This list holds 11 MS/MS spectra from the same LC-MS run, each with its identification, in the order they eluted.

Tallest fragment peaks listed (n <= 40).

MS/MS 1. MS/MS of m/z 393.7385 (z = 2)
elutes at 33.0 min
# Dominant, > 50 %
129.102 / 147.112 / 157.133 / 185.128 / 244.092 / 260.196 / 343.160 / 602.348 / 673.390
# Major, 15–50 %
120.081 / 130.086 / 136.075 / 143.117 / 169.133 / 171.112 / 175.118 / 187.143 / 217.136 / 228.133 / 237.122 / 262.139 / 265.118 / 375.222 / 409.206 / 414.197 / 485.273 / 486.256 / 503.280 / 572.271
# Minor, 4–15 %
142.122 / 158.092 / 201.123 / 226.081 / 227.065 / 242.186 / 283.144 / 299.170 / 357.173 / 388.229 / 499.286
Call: LAVQDLK
Est. probability: 99%
Modifications: none; Elemental formula: C35H63N9O11; Explained intensity: 75%; Measured neutral mass: 785.462 Da
Assigned peaks:
| m/z | ion |
|---|---|
| 129.102 | y1-H2O |
| 130.086 | y1-NH3 |
| 143.117 | internal AV-CO |
| 147.112 | y1 |
| 157.133 | a2 |
| 171.112 | internal AV |
| 185.128 | b2 |
| 228.133 | internal VQ |
| 242.186 | y2-H2O |
| 244.092 | internal QD |
| 260.196 | y2 |
| 299.170 | internal AVQ |
| 343.160 | internal VQD |
| 357.173 | internal QDL |
| 375.222 | y3 |
| 414.197 | internal AVQD |
| 485.273 | y4-H2O |
| 486.256 | y4-NH3 |
| 503.280 | y4 |
| 602.348 | y5 |
| 673.390 | y6 |

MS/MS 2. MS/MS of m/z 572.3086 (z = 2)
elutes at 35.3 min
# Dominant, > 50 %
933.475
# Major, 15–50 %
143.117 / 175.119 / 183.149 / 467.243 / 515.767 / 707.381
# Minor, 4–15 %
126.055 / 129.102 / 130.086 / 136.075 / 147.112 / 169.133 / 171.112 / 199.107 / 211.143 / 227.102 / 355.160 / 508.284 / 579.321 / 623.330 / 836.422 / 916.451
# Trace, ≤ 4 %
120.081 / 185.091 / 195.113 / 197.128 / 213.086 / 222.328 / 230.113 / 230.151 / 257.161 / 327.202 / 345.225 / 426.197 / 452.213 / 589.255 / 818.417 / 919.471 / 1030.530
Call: LPPEQAYAVR
Est. probability: 99%
Modifications: none; Elemental formula: C52H82N14O15; Explained intensity: 84%; Measured neutral mass: 1142.603 Da
Assigned peaks:
| m/z | ion |
|---|---|
| 136.075 | immonium Y |
| 143.117 | internal AV-CO |
| 171.112 | internal AV |
| 175.119 | y1 |
| 183.149 | a2 |
| 195.113 | internal PP |
| 199.107 | internal PE-CO |
| 211.143 | b2 |
| 227.102 | internal PE |
| 257.161 | y2-NH3 |
| 345.225 | y3 |
| 355.160 | internal PEQ |
| 426.197 | internal PEQA |
| 452.213 | internal PPEQ |
| 467.243 | y8^2+ |
| 508.284 | y4 |
| 515.767 | y9^2+ |
| 579.321 | y5 |
| 589.255 | internal PEQAY |
| 707.381 | y6 |
| 818.417 | y7-H2O |
| 836.422 | y7 |
| 916.451 | y8-NH3 |
| 933.475 | y8 |
| 1030.530 | y9 |

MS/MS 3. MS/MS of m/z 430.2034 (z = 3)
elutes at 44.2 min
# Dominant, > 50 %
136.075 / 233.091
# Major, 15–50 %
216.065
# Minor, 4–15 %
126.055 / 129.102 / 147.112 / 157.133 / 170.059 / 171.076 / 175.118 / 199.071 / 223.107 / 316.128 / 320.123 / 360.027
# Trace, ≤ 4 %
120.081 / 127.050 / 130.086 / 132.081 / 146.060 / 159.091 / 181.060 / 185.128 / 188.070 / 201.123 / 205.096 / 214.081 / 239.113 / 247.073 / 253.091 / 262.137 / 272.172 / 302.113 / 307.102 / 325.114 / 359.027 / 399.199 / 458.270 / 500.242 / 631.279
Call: AIMDNLMTHDK
Est. probability: 90%
Modifications: none; Elemental formula: C53H89N15O18S2; Explained intensity: 12%; Measured neutral mass: 1287.588 Da
Assigned peaks:
| m/z | ion |
|---|---|
| 129.102 | y1-H2O |
| 130.086 | y1-NH3 |
| 147.112 | y1 |
| 157.133 | a2 |
| 185.128 | b2 |
| 262.137 | y2 |
| 399.199 | y3 |
| 500.242 | y4 |
| 631.279 | y5 |

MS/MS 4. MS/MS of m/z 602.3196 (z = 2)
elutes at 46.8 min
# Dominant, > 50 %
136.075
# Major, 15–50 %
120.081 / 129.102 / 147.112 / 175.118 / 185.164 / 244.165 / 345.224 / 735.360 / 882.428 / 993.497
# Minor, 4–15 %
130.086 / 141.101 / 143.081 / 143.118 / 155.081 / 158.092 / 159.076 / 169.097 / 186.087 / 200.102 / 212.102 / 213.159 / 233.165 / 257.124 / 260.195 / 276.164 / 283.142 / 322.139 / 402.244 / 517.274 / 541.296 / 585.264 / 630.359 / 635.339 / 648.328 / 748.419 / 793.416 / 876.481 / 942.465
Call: AAGGAGALEYVPK
Est. probability: 99%
Modifications: none; Elemental formula: C54H86N14O17; Explained intensity: 44%; Measured neutral mass: 1202.625 Da
Assigned peaks:
| m/z | ion |
|---|---|
| 129.102 | y1-H2O |
| 130.086 | y1-NH3 |
| 136.075 | immonium Y |
| 143.081 | b2 |
| 147.112 | y1 |
| 186.087 | internal AGG |
| 200.102 | b3 |
| 244.165 | y2 |
| 257.124 | b4 |
| 635.339 | y5 |
| 748.419 | y6 |
| 876.481 | y8 |
| 942.465 | b11-H2O |
Apparently also in the isolation window: TGYFSSTDLGR, 2+, precursor 602.28. Ions: b2 159.076, y1 175.118, b3 322.139, y3 345.224, y6 648.328, y7 735.360, y8 882.428

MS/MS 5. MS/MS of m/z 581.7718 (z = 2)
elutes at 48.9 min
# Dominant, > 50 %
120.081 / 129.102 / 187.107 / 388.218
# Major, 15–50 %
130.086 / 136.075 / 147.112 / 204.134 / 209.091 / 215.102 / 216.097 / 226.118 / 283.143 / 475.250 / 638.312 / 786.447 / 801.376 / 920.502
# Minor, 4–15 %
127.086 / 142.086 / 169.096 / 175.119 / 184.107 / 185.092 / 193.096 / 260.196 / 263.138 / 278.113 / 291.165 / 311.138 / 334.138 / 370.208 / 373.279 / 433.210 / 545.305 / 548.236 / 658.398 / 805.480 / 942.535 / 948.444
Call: DVFYYSPSGK
Est. probability: 99%
Modifications: none; Elemental formula: C55H75N11O17; Explained intensity: 70%; Measured neutral mass: 1161.529 Da
Assigned peaks:
| m/z | ion |
|---|---|
| 120.081 | immonium F |
| 129.102 | y1-H2O |
| 130.086 | y1-NH3 |
| 136.075 | immonium Y |
| 147.112 | y1 |
| 185.092 | internal SP |
| 187.107 | a2 |
| 204.134 | y2 |
| 215.102 | b2 |
| 283.143 | internal FY-CO |
| 291.165 | y3 |
| 311.138 | internal FY |
| 370.208 | y4-H2O |
| 388.218 | y4 |
| 475.250 | y5 |
| 638.312 | y6 |
| 801.376 | y7 |
| 948.444 | y8 |

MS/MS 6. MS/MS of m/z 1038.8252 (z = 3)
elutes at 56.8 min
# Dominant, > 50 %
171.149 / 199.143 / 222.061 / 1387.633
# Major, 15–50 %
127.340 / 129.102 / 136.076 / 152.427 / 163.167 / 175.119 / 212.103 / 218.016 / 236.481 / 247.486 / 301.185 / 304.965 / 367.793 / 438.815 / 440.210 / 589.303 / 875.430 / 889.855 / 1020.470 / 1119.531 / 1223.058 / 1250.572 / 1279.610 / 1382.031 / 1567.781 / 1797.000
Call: VVEGTALSASQDNPSSAIHMVSQTDTQGQR
Est. probability: 90%
Modifications: none; Elemental formula: C126H208N40O50S; Explained intensity: 48%; Measured neutral mass: 3113.454 Da
Assigned peaks:
| m/z | ion |
|---|---|
| 171.149 | a2 |
| 175.119 | y1 |
| 199.143 | b2 |
| 212.103 | internal NP |
| 589.303 | y5 |
| 1020.470 | y9 |
| 1119.531 | y10 |
| 1223.058 | y23^2+ |
| 1250.572 | y11 |
| 1279.610 | y24^2+ |
| 1387.633 | y12 |

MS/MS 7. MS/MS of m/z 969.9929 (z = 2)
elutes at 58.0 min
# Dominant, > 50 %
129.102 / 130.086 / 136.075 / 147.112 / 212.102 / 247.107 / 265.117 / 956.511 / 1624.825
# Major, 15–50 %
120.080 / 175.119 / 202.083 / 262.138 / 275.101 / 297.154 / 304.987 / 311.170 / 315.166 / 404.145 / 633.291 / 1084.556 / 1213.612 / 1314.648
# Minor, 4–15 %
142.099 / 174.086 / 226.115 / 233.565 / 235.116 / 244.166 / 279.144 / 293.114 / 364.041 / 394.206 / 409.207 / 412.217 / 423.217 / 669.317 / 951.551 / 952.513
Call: NSIPNVTEQPLISAGENR
Est. probability: 99%
Modifications: none; Elemental formula: C81H135N25O30; Explained intensity: 44%; Measured neutral mass: 1937.971 Da
Assigned peaks:
| m/z | ion |
|---|---|
| 174.086 | a2 |
| 175.119 | y1 |
| 202.083 | b2 |
| 297.154 | b3-H2O |
| 311.170 | internal PNV |
| 315.166 | b3 |
| 394.206 | b4-H2O |
| 412.217 | b4 |
| 633.291 | y6 |
| 669.317 | internal PNVTEQ |
| 956.511 | y9 |
| 1084.556 | y10 |
| 1213.612 | y11 |
| 1314.648 | y12 |
| 1624.825 | y15 |

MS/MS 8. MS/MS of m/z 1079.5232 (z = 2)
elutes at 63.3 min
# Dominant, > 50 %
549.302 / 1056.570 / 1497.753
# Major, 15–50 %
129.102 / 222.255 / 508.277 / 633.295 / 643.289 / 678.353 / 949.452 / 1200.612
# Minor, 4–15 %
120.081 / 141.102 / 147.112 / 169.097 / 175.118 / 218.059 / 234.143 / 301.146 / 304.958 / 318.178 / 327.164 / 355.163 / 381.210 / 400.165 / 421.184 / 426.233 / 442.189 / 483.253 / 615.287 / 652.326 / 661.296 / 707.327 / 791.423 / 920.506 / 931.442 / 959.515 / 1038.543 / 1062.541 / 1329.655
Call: SGVGC(+57.02)SLPAEGSPPALEPAFSK
Est. probability: 99%
Modifications: carbamidomethylation on C5; Elemental formula: C94H148N24O32S; Explained intensity: 82%; Measured neutral mass: 2157.032 Da
Assigned peaks:
| m/z | ion |
|---|---|
| 120.081 | immonium F |
| 129.102 | y1-H2O |
| 141.102 | internal PA-CO |
| 147.112 | y1 |
| 169.097 | internal PA |
| 218.059 | internal GC(+57.02) |
| 234.143 | y2 |
| 301.146 | b4 |
| 355.163 | internal PAEG |
| 381.210 | y3 |
| 442.189 | internal PAEGS |
| 508.277 | internal PPALE |
| 549.302 | y5 |
| 633.295 | a7 |
| 643.289 | b7-H2O |
| 661.296 | b7 |
| 678.353 | y6 |
| 791.423 | y7 |
| 949.452 | y19-NH3^2+ |
| 959.515 | y9 |
| 1038.543 | y10-H2O |
| 1056.570 | y10 |
| 1200.612 | y12 |
| 1329.655 | y13 |
| 1497.753 | y15 |

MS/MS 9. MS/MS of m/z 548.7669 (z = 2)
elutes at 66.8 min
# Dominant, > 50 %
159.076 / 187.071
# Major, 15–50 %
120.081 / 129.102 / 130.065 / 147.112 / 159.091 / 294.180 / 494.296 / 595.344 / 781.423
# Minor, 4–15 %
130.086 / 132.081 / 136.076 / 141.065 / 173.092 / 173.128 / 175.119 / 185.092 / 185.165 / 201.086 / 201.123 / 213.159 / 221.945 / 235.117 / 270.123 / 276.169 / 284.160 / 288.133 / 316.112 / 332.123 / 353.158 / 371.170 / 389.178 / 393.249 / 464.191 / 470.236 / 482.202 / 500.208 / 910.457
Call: DAEWTTVFK
Est. probability: 99%
Modifications: none; Elemental formula: C51H73N11O16; Explained intensity: 78%; Measured neutral mass: 1095.519 Da
Assigned peaks:
| m/z | ion |
|---|---|
| 120.081 | immonium F |
| 129.102 | y1-H2O |
| 130.086 | y1-NH3 |
| 147.112 | y1 |
| 159.076 | a2 |
| 159.091 | immonium W |
| 173.092 | internal AE-CO |
| 173.128 | internal TV-CO |
| 187.071 | b2 |
| 201.086 | internal AE |
| 201.123 | internal TV |
| 270.123 | internal WT-H2O |
| 276.169 | y2-H2O |
| 288.133 | internal WT |
| 294.180 | y2 |
| 316.112 | b3 |
| 371.170 | internal WTT-H2O |
| 389.178 | internal WTT |
| 393.249 | y3 |
| 494.296 | y4 |
| 595.344 | y5 |
| 781.423 | y6 |
| 910.457 | y7 |

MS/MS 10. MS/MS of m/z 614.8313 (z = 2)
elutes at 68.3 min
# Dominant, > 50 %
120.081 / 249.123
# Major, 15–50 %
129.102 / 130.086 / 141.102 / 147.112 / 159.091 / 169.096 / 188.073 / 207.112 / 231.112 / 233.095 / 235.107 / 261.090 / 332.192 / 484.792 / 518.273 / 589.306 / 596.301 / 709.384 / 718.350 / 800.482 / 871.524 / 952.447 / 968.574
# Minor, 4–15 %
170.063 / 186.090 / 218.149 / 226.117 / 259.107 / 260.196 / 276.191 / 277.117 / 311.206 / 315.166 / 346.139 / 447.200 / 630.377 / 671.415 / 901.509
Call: MEPAGLEQILK
Est. probability: 99%
Modifications: none; Elemental formula: C54H93N13O17S; Explained intensity: 37%; Measured neutral mass: 1227.648 Da
Assigned peaks:
| m/z | ion |
|---|---|
| 129.102 | y1-H2O |
| 130.086 | y1-NH3 |
| 147.112 | y1 |
| 226.117 | internal PAG |
| 233.095 | a2 |
| 260.196 | y2 |
| 261.090 | b2 |
| 484.792 | y9^2+ |
| 596.301 | internal PAGLEQ |
| 630.377 | y5 |
| 800.482 | y7 |
| 871.524 | y8 |
| 952.447 | b9-NH3 |
| 968.574 | y9 |
Apparently also in the isolation window: EFSFEAWNAK, 2+, precursor 614.78. Ions: y2 218.149, b2 277.117, y3 332.192, y4 518.273, y5 589.306, y6 718.350

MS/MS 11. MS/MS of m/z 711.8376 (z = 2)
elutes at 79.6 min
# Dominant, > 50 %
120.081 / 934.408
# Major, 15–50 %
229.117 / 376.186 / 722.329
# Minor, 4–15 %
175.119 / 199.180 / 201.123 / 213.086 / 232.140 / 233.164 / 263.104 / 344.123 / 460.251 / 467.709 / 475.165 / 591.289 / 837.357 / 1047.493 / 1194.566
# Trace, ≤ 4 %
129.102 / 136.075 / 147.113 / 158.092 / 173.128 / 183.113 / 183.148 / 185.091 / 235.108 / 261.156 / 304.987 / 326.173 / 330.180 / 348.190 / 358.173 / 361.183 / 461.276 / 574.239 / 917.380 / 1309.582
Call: LDFLPDMMVEGR
Est. probability: 99%
Modifications: none; Elemental formula: C62H99N15O19S2; Explained intensity: 90%; Measured neutral mass: 1421.661 Da
Assigned peaks:
| m/z | ion |
|---|---|
| 120.081 | immonium F |
| 158.092 | y1-NH3 |
| 175.119 | y1 |
| 185.091 | internal PD-CO |
| 201.123 | a2 |
| 213.086 | internal PD |
| 229.117 | b2 |
| 232.140 | y2 |
| 235.108 | internal DF-CO |
| 263.104 | internal DF |
| 326.173 | internal LPD |
| 344.123 | internal PDM |
| 348.190 | a3 |
| 358.173 | b3-H2O |
| 361.183 | y3 |
| 376.186 | b3 |
| 460.251 | y4 |
| 467.709 | y8^2+ |
| 475.165 | internal PDMM |
| 591.289 | y5 |
| 722.329 | y6 |
| 837.357 | y7 |
| 917.380 | y8-NH3 |
| 934.408 | y8 |
| 1047.493 | y9 |
| 1194.566 | y10 |
| 1309.582 | y11 |

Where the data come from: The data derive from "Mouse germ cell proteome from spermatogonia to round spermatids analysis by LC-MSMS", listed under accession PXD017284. The sample analysed here came from Mus musculus. Sample conditions: material: male germ cells; fraction: fraction 2. Enzymatic digestion was performed using trypsin. MS/MS on Q Exactive HF, fragmentation by HCD.